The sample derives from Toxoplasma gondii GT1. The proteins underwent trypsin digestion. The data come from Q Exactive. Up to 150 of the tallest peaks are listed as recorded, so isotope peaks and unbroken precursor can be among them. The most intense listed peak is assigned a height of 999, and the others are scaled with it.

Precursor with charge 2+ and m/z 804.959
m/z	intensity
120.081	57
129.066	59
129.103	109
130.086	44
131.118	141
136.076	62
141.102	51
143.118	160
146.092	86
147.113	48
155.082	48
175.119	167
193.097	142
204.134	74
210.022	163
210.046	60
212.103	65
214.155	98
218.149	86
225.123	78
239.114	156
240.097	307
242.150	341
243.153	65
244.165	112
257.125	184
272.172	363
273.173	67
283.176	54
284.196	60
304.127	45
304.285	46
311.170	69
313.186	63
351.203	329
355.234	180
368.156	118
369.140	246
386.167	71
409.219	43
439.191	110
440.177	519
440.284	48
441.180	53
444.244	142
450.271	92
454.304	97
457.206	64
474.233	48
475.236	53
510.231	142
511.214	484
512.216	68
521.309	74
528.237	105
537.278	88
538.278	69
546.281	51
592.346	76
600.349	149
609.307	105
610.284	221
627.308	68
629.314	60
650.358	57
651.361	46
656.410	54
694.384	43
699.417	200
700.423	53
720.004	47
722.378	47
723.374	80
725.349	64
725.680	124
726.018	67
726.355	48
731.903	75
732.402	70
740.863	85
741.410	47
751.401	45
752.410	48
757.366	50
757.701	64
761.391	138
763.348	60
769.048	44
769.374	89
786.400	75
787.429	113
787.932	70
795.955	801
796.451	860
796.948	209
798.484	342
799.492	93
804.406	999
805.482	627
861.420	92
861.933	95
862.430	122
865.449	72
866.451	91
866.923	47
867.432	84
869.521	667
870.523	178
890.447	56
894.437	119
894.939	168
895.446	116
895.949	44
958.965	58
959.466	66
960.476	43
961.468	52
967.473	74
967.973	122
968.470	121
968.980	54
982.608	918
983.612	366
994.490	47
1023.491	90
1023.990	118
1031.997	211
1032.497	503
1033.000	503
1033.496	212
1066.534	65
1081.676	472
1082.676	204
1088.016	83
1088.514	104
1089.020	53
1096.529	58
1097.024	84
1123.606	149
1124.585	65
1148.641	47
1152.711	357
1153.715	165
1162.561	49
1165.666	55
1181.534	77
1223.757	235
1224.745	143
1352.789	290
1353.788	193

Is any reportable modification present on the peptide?
No, none.

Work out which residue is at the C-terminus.
K = lysine.

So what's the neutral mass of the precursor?
It comes to 1607.903 Da, via (m/z − 1.00728) × 2.

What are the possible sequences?
QQEAAVLAVVRPEAK
Reliability: 0.99

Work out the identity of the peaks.
147.11 y1, 218.15 y2, 444.24 y4, 600.35 y5, 699.42 y6, 798.48 y7, 869.52 y8, 982.61 y9, 1081.68 y10, 1152.71 y11, 1223.76 y12, 1352.79 y13, 257.13 b2, 386.17 b3, 457.21 b4, 528.24 b5, 627.31 b6, 1165.67 b11, 731.90 b14²⁺, 129.10 y1-H2O, 130.09 y1-NH3, 239.11 b2-H2O, 240.10 b2-NH3, 368.16 b3-H2O, 369.14 b3-NH3, 439.19 b4-H2O, 440.18 b4-NH3, 510.23 b5-H2O, 511.21 b5-NH3, 609.31 b6-H2O, 610.28 b6-NH3, 722.38 b7-H2O, 723.37 b7-NH3, 1148.64 b11-NH3, 795.96 precursor-H2O²⁺, 796.45 precursor-NH3²⁺, 242.15 internal AAV, 284.20 internal AVL, 355.23 internal AAVL, 243.15 internal AAV isotope, 441.18 b4-NH3 isotope, 512.22 b5-NH3 isotope, 700.42 y6 isotope, 732.40 b14²⁺ isotope, 796.95 precursor-NH3²⁺ isotope, 799.49 y7 isotope, 870.52 y8 isotope, 983.61 y9 isotope, 1082.68 y10 isotope, 1153.72 y11 isotope, 1353.79 y13 isotope

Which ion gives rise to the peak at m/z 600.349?
m/z 600.349 is y5: the last 5 residues (RPEAK), charge 1+.